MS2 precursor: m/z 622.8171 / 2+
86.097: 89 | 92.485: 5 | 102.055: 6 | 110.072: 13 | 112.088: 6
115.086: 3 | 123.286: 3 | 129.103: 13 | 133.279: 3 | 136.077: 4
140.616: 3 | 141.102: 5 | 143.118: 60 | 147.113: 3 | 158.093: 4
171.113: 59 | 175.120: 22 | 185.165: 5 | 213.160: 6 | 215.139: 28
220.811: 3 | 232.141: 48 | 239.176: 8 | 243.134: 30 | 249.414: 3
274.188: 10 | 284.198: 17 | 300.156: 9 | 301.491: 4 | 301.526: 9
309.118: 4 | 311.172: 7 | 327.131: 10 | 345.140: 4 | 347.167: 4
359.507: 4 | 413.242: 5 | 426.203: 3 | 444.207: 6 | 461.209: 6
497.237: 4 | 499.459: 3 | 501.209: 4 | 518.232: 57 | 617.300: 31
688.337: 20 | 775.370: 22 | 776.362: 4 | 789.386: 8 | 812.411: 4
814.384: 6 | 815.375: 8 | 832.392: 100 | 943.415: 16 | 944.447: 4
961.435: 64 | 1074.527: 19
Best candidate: AVIEGSAVGNDGR
Est. probability: 99%
Molecular formula: C50H85N17O20; Mass error: +3.2 ppm; Intensity explained: 83%; Bonds covered: 11 of 12; Observed mass: 1243.620 Da; Stretches of unproven order: A1-V2
Fragment annotation: 832.392 y9 | 86.097 imm L/I | 961.435 y10 | 143.118 a2 | 171.113 b2 | 518.232 y5 | 232.141 y2 | 617.300 y6 | 243.134 int(IE) | 215.139 int(IE-CO) | 775.370 y8 | 175.120 y1 | 688.337 y7 | 1074.527 y11 | 284.198 b3 | 943.415 y10-H2O | 300.156 int(IEG) | 815.375 y9-NH3 | 102.055 imm E | 814.384 y9-H2O | 213.160 int(VI) | 461.209 y4 | 112.088 imm R-NH3 | 185.165 int(VI-CO) | 413.242 b4 | 501.209 y5-NH3 | 347.167 y3 | 345.140 int(EGSA) | 158.093 y1-NH3

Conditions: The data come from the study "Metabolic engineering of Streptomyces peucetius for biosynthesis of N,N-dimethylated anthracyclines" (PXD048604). The material is from Streptomyces peucetius subsp. caesius. Digestion enzyme: trypsin. Instrument: Q Exactive HF, HCD.